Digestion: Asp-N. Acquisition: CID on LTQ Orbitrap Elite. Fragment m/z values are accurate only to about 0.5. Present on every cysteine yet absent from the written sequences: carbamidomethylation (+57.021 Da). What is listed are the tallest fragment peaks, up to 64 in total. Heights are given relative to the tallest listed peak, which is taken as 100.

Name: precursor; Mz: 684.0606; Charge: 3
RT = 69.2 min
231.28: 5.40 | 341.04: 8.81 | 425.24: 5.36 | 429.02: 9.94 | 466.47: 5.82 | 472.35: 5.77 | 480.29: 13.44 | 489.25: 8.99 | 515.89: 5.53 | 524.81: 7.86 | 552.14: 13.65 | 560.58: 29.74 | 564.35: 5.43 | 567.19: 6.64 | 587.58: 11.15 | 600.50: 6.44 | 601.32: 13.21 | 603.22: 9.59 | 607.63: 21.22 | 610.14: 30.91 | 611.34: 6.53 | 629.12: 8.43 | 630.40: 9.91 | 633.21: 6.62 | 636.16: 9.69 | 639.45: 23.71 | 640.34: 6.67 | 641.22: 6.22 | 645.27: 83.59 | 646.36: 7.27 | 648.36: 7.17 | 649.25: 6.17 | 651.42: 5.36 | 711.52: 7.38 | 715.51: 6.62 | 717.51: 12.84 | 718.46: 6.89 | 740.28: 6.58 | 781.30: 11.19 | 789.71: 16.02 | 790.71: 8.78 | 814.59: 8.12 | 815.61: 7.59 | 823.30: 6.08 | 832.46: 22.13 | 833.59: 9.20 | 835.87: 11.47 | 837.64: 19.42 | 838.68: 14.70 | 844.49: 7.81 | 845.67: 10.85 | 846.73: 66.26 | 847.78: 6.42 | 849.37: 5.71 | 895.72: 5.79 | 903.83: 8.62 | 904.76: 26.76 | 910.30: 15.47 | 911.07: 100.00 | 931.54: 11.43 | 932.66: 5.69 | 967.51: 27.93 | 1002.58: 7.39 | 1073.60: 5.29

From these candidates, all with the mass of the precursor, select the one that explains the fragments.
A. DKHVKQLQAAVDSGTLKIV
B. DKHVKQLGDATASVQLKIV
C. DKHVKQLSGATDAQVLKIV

Option A, DKHVKQLQAAVDSGTLKIV. b and y ions that find a matching peak: 23 for A, 15 for B and 14 for C.

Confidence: confident
What each peak is:
y2 231.28
b7^2+ 425.24
y9^2+ 466.47
y4 472.35
b4 480.29
b8^2+ 489.25
b9-H2O^2+ 515.89
b9^2+ 524.81
b10^2+ 560.58
y17^3+ 603.22
b17^3+ 607.63
b11^2+ 610.14
y6 630.40
b18^3+ 645.27
y7 717.51
y8 832.46
y8 isotope 833.59
y16^2+ 835.87
b16-H2O^2+ 837.64
b16^2+ 846.73
b7 849.37
y17^2+ 903.83
y9 931.54
y9 isotope 932.66
b18^2+ 967.51
y10 1002.58
y11 1073.60